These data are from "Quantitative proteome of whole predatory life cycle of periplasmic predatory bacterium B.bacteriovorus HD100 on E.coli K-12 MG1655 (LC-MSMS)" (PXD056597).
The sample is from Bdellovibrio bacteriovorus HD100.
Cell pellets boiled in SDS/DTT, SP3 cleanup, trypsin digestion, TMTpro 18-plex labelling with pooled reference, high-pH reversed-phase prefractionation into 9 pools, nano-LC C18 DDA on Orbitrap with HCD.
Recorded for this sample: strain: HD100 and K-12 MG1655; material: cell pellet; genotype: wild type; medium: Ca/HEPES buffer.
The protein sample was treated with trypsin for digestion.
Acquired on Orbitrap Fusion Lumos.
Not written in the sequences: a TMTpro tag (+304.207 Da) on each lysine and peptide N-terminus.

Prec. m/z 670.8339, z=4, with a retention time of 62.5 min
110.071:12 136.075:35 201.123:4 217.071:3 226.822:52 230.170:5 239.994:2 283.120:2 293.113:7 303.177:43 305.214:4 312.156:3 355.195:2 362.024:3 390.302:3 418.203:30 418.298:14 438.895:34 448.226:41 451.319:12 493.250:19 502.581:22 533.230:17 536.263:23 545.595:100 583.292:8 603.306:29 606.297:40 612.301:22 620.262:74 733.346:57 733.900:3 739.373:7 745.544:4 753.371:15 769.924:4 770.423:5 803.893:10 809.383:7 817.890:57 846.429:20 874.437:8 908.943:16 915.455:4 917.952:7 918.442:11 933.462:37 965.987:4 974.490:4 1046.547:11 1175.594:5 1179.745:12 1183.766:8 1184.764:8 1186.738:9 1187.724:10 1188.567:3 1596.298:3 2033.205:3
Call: LSDQDREGHYEISLLSDDGAR, high, 99%
Chemical formula: C106[13C]7H179N31[15N]2O42
Calculated mass: 2679.3061 Da
Error: +0.2 ppm
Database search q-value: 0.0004
Taxon: Bdellovibrio bacteriovorus
Observed mass: 2679.306 Da
Order not shown by the fragments: S2-G8, G19-R21
Peak labels:
110.071 12 imm(H)
136.075 35 imm(Y)
201.123 4 IS internal
217.071 3 ?
226.822 52 ?
230.170 5 ?
239.994 2 ?
283.120 2 ?
293.113 7 YE internal
303.177 43 y3
305.214 4 cleaved tag
312.156 3 ?
355.195 2 ?
362.024 3 ?
390.302 3 a1
418.203 30 y4
418.298 14 b1
438.895 34 ?
448.226 41 b9^3
451.319 12 ?
493.250 19 ?
502.581 22 b10^3
533.230 17 y5
536.263 23 ?
545.595 100 b11^3
583.292 8 b12^3
603.306 29 b8^2
606.297 40 ?
612.301 22 b13^3
620.262 74 y6
733.346 57 y7
733.900 3 ?
739.373 7 ?
745.544 4 ?
753.371 15 b10^2
769.924 4 ?
770.423 5 ?
803.893 10 ?
809.383 7 b11-NH3^2
817.890 57 b11^2
846.429 20 y8
874.437 8 b12^2
908.943 16 b13-H2O^2
915.455 4 y9-H2O
917.952 7 b13^2
918.442 11 ?
933.462 37 y9
965.987 4 ?
974.490 4 b14^2
1046.547 11 y10
1175.594 5 y11
1179.745 12 ?
1183.766 8 ?
1184.764 8 ?
1186.738 9 ?
1187.724 10 ?
1188.567 3 ?
1596.298 3 ?
2033.205 3 ?